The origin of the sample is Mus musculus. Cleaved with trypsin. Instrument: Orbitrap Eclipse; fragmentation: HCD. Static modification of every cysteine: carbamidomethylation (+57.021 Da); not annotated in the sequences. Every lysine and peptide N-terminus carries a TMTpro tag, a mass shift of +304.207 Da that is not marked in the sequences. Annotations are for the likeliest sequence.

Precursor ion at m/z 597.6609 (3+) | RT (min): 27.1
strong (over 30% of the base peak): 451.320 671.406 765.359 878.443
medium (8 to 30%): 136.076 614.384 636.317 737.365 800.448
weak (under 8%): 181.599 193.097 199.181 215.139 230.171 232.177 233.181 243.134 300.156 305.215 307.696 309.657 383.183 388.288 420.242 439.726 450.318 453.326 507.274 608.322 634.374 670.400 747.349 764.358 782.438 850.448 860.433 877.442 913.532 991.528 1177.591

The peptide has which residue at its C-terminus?
The residue is lysine (K).

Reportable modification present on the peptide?
No.

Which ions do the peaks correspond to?
| m/z | ion |
|---|---|
| 136.076 | immonium Y |
| 215.139 | internal EI-CO |
| 243.134 | internal EI |
| 300.156 | internal LEG |
| 305.215 | intact tag |
| 307.696 | y2(2+) |
| 420.242 | b1 |
| 451.320 | y1 |
| 507.274 | b2 |
| 608.322 | a3 |
| 614.384 | y2 |
| 636.317 | b3 |
| 671.406 | y3 |
| 737.365 | a4 |
| 747.349 | b4-H2O |
| 765.359 | b4 |
| 782.438 | y4-H2O |
| 800.448 | y4 |
| 850.448 | a5 |
| 860.433 | b5-H2O |
| 878.443 | b5 |
| 913.532 | y5 |
| 991.528 | b6 |
| 1177.591 | b8 |

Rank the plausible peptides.
1. DSEEILEGYK (99%)

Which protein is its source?
Asparagine--tRNA ligase, cytoplasmic (Nars1, Q8BP47), residues 492 to 501.

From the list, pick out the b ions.
b1, b2, b3, b4, b5, b6 and b8.